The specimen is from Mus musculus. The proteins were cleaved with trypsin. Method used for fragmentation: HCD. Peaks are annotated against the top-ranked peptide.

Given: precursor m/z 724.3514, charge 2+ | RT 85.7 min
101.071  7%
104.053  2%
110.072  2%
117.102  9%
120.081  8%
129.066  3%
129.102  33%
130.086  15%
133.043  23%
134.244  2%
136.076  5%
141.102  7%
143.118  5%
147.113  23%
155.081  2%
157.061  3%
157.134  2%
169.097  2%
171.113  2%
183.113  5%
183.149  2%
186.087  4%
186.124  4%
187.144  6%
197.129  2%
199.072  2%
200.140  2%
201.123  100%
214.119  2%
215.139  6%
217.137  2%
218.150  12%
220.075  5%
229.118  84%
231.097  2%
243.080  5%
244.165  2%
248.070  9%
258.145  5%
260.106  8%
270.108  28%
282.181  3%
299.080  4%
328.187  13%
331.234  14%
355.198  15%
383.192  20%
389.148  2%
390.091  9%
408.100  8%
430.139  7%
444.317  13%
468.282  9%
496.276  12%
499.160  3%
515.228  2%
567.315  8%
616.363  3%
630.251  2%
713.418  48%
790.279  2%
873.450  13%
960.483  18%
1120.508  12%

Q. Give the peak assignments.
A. 129.102 = y1-H2O, 130.086 = y1-NH3, 133.043 = imm C(cam), 147.113 = y1, 155.081 = internal PG, 200.140 = y2-H2O, 201.123 = a2, 218.150 = y2, 220.075 = internal C[Carbamidomethyl]S-CO, 229.118 = b2, 248.070 = internal C[Carbamidomethyl]S, 260.106 = internal VC[Carbamidomethyl], 270.108 = internal PGD, 328.187 = b3, 331.234 = y3, 383.192 = internal PGDI, 390.091 = internal C[Carbamidomethyl]SC[Carbamidomethyl]-H2O, 408.100 = internal C[Carbamidomethyl]SC[Carbamidomethyl], 430.139 = internal C[Carbamidomethyl]PGD, 444.317 = y4, 496.276 = internal PGDIL, 567.315 = internal PGDILA, 616.363 = y6, 713.418 = y7, 873.450 = y8, 960.483 = y9, 1120.508 = y10

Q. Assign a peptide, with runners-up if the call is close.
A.
1) DLVC[Carbamidomethyl]SC[Carbamidomethyl]PGDILAK (confidence 0.99)

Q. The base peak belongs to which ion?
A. m/z 201.123 = a2; the first 2 residues (DL), charge 1+, minus CO.